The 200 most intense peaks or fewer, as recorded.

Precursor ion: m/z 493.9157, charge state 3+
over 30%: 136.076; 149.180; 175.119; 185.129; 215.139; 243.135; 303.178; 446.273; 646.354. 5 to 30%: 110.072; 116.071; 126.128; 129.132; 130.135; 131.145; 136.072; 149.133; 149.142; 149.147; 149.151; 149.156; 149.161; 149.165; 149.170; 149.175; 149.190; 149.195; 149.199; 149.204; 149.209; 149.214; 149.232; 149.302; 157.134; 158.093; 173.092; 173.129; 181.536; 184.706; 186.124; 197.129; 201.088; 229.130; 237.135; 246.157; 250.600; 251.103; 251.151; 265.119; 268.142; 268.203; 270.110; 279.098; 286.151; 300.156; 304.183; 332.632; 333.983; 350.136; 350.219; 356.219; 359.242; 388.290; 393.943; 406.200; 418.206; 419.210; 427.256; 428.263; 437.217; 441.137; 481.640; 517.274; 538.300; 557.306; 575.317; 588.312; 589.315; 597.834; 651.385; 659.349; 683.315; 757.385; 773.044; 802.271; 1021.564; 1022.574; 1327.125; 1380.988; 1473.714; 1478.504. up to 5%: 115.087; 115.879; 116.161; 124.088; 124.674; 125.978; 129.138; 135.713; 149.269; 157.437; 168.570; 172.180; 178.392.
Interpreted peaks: 175.119 -> y1 +R, 246.157 -> y2 +A, 359.242 -> y3 +L, 446.273 -> y4 +S, 575.317 -> y5 +E, 646.354 -> y6 +A, 243.135 -> b2 +LE, 356.219 -> b3 +L, 427.256 -> b4 +A, 158.093 -> y1-NH3, 229.130 -> y2-NH3, 428.263 -> y4-H2O, 557.306 -> y5-H2O, 757.385 -> y7-H2O, 215.139 -> a2, 300.156 -> int. LAD, 350.136 -> int. ADY, 136.076 -> imm Y, 126.128 -> tag reporter, 129.132 -> tag reporter, 129.138 -> tag reporter, 130.135 -> tag reporter, 131.145 -> tag reporter
Best hit: LELADYEAESLAR [99%]
Modifications: none | Chemical formula: C64H102N16O24 | Error: -0.0 ppm | Matched intensity: 39% | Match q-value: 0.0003 | Species: Mus musculus | Observed mass: 1478.725 Da

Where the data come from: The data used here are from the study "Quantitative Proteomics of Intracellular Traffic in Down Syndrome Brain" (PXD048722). Species sampled: Mus musculus. Recorded for this sample: strain: Ts65Dn x B6C3F1 offspring; material: cerebral cortex synaptic fraction; extract: Triton-insoluble synaptic fraction. Digest: trypsin. The spectra were recorded on Orbitrap Fusion.